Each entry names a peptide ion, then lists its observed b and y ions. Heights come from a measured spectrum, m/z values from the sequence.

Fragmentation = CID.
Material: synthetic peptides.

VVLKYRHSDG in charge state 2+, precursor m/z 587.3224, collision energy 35
199.144 110 b2
278.098 10 y3
302.197 10 b5 2+
312.228 60 b3
415.157 60 y4
431.712 120 y7 2+
440.323 70 b4
448.777 110 b7 2+
488.254 999 y8 2+
492.293 270 b8 2+
537.788 180 y9 2+
549.806 899 b9 2+
571.258 150 y5
603.386 30 b5
734.322 629 y6
759.488 90 b6
862.417 310 y7
896.547 30 b7
975.501 270 y8
983.578 10 b8

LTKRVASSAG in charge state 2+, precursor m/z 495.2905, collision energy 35
147.076 40 y2
215.139 80 b2
234.108 30 y3
321.140 90 y4
335.224 30 b6 2+
343.234 20 b3
378.740 180 b7 2+
388.225 260 y8 2+
392.178 70 y5
422.256 270 b8 2+
438.749 360 y9 2+
457.775 999 b9 2+
499.335 30 b4
598.404 120 b5
647.347 200 y7
669.441 490 b6
756.473 100 b7
775.442 250 y8
843.505 80 b8
876.490 40 y9

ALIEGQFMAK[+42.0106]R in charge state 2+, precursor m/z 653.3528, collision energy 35
185.128 20 b2
298.213 140 b3
345.224 260 y2
416.262 539 y3
427.255 220 b4
440.229 10 y7 2+
484.277 60 b5
504.750 120 y8 2+
547.302 470 y4
561.292 999 y9 2+
612.335 240 b6
617.834 60 y10 2+
694.370 519 y5
759.404 250 b7
822.429 230 y6
879.451 909 y7
890.444 320 b8
961.481 200 b9
1008.493 779 y8
1121.577 120 y9
1131.587 300 b10

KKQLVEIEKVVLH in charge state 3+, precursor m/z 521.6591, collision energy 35
156.077 164 y1
184.618 36 y3 2+
193.132 73 b3 2+
249.674 36 b4 2+
257.197 54 b2
269.161 109 y2
298.200 109 y5 2+
299.208 36 b5 2+
362.721 54 y6 2+
363.729 36 b6 2+
368.229 109 y3
385.256 54 b3
419.263 327 y7 2+
420.271 109 b7 2+
467.298 327 y4
483.785 145 y8 2+
484.792 91 b8 2+
498.340 164 b4
533.319 73 y9 2+
548.840 54 b9 2+
589.861 236 y10 2+
595.393 254 y5
597.408 164 b5
598.374 182 b10 2+
647.908 218 b11 2+
653.890 418 y11 2+
704.450 999 b12 2+
717.938 781 y12 2+
724.435 218 y6
726.451 182 b6
837.519 73 y7
839.535 91 b7
966.562 54 y8
968.578 127 b8
1065.630 36 y9

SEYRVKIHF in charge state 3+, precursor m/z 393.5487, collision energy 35
166.086 150 y1
217.082 150 b2
303.145 40 y2
322.200 10 y5 2+
382.208 70 b6 2+
400.250 20 y6 2+
416.229 30 y3
481.782 999 y7 2+
507.280 709 b8 2+
544.324 20 y4
546.303 160 y8 2+

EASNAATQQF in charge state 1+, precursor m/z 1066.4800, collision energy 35
422.203 110 y3
473.199 50 b5
523.251 320 y4
544.236 130 b6
594.288 260 y5
645.284 190 b7
665.325 170 y6
773.342 579 b8
779.368 150 y7
866.400 749 y8
901.401 999 b9

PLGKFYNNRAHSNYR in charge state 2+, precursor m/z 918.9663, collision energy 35
268.166 19 b3
338.182 132 y2
396.261 189 b4
452.225 151 y3
539.257 452 y4
543.329 151 b5
566.274 38 y9 2+
647.805 170 y10 2+
649.841 170 b11 2+
676.316 603 y5
693.357 75 b12 2+
706.392 226 b6
721.340 264 y11 2+
747.353 999 y6
750.379 377 b13 2+
785.387 170 y12 2+
813.898 584 y13 2+
820.435 226 b7
831.910 396 b14 2+
870.440 528 y14 2+
903.454 151 y7
934.478 75 b8
1017.497 113 y8
1090.579 434 b9
1131.540 38 y9
1161.616 245 b10
1294.604 57 y10
1298.675 339 b11
1385.707 57 b12
1441.672 38 y11
1499.750 94 b13
1662.814 339 b14

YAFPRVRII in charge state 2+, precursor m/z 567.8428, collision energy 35
235.108 329 b2
245.186 41 y2
328.732 55 y5 2+
377.258 205 y6 2+
382.176 68 b3
401.287 68 y3
445.753 999 b7 2+
450.793 178 y7 2+
479.229 55 b4
486.311 68 y8 2+
500.355 164 y4
502.295 356 b8 2+
635.330 68 b5
656.457 27 y5
734.398 27 b6
753.509 96 y6
900.578 27 y7